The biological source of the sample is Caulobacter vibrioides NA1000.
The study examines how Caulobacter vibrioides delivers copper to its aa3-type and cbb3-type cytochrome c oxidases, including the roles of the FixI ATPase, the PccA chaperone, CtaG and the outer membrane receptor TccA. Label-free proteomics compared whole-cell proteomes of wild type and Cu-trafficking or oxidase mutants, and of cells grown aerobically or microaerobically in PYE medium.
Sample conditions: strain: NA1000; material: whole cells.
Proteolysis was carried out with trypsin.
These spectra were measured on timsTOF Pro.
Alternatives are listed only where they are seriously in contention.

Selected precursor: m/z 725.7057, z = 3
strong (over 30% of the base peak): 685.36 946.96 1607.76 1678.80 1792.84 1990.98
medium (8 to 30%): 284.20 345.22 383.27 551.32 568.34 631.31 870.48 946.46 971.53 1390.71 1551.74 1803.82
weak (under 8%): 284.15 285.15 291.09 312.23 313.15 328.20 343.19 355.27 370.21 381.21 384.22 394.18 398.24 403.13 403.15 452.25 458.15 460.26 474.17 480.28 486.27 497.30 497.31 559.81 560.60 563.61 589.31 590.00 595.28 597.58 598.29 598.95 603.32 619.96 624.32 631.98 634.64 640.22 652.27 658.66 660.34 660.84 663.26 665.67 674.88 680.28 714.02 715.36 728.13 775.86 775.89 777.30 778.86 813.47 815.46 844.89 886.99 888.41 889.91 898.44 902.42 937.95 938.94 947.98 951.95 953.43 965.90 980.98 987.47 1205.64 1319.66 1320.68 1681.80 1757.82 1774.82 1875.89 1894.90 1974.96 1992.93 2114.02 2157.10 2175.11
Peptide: ALVVNAGC[Carbamidomethyl]ANSFTGKPGADAVR
Conf.: secure, 99%
Modifications: carbamidomethylation on C8 | Formula: C92H151N29O30S | Calculated mass: 2174.0902 Da | Error: +2.3 ppm | Organism: Caulobacter vibrioides
Peaks accounted for:
345.22,y3
460.26,y4
685.36,y7
343.19,y7^2
813.47,y8
870.48,y9
971.53,y10
486.27,y10^2
559.81,y11^2
1205.64,y12
603.32,y12^2
1319.66,y13
660.34,y13^2
1390.71,y14
775.86,y15^2
1607.76,y16
1678.80,y17
1792.84,y18
946.46,y19^2
631.31,y19^3
1990.98,y20
284.20,b3
383.27,b4
497.31,b5
568.34,b6
328.20,y3-17
1774.82,y18-18
888.41,y18-17^2
937.95,y19-17^2
987.47,y20-17^2
480.28,b5-17
551.32,b6-17
355.27,a4
2175.11,p
384.22,int(VVNA)
660.84,y13^2 M+1
946.96,y19^2 M+1
1320.68,y13 M+1